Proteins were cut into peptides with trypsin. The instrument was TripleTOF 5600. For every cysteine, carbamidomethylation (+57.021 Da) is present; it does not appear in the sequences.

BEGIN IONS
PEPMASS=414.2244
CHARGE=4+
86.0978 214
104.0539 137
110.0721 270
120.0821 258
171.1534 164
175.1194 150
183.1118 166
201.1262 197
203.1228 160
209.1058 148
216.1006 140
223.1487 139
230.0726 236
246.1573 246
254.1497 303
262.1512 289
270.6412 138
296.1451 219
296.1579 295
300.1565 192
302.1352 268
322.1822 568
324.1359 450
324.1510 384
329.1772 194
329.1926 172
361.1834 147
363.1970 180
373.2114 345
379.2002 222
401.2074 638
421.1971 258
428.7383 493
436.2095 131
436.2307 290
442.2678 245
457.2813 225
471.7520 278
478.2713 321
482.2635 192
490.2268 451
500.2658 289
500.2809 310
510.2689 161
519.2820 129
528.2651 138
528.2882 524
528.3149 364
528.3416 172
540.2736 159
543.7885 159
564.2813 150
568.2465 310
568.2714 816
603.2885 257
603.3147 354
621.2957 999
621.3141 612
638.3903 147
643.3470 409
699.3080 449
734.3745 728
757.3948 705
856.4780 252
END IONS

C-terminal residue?
Arginine (R)

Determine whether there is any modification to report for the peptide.
No, none to report.

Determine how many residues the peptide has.
Residues: 17.

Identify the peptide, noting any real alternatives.
VTAEVVLAHLGGGSTSR (confidence 99%)

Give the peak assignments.
621.2957 y_7, 734.3745 y_8, 401.2074 b_4, 528.2882 y_11 2+, 490.2268 y_5-NH3, 373.2114 a_4, 254.1497 b_3-H2O, 436.2307 y_9 2+, 262.1512 y_2, 500.2658 b_5, 110.0721 imm. H, 302.1352 TAE internal, 603.2885 y_7-H2O, 86.0978 imm. L/I, 201.1262 b_2, 300.1565 AEV internal, 482.2635 b_5-H2O, 363.1970 y_3, 183.1118 b_2-H2O, 175.1194 y_1, 564.2813 y_6, 519.2820 y_11-H2O 2+

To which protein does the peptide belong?
Dolichyl-diphosphooligosaccharide--protein glycosyltransferase subunit 1 (RPN1, P04843), residues 49 to 65.

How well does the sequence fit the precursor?
The calculated value is m/z 414.2284, and the resulting error is -9.7 ppm.

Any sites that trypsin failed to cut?
No, none.